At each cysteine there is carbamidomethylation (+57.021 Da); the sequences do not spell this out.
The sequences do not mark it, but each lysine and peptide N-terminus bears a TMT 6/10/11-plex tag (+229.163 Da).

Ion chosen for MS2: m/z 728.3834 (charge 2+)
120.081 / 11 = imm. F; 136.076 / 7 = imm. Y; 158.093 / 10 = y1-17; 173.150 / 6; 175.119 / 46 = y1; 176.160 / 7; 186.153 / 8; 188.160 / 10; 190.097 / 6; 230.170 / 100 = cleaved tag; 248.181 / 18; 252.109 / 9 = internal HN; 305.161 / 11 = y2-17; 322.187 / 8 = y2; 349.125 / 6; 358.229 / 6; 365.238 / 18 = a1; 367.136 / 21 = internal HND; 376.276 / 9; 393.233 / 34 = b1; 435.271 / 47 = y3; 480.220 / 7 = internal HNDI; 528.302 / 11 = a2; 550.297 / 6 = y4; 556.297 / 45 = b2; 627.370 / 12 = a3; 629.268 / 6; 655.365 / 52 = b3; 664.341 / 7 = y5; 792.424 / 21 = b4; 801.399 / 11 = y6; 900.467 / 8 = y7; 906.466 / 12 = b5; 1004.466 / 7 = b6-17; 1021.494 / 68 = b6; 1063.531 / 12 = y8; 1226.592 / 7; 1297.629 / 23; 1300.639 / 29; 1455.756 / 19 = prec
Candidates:
1. YYVHNDIFR (prob. 99%)
Modified residues: only the fixed ones; Chemical formula: C66[13C]4H99N16[15N]O17; Mass error: +0.9 ppm; Explained intensity: 81%; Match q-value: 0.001; Precursor neutral mass: 1454.752 Da; Residues the ladder does not order: none

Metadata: Whole animals (pooled for small species); reduction with TCEP, alkylation with IAA, trypsin digestion and TMT 10-plex labelling on SP3 beads; nano-UPLC C18 150-min gradient, chip-based ESI, Q Exactive HCD. Sample conditions: organism: Eulimnogammarus cyaneus; material: whole body; mixed conditions: heat shock (24.6 °C, 24 h), control 6 °C before and after exposition, pooled reference. Proteins were cut into peptides with trypsin. The peptides were measured on Q Exactive. These are deconvoluted peaks, so an ion of higher charge, the precursor included, can appear at its 1+ m/z.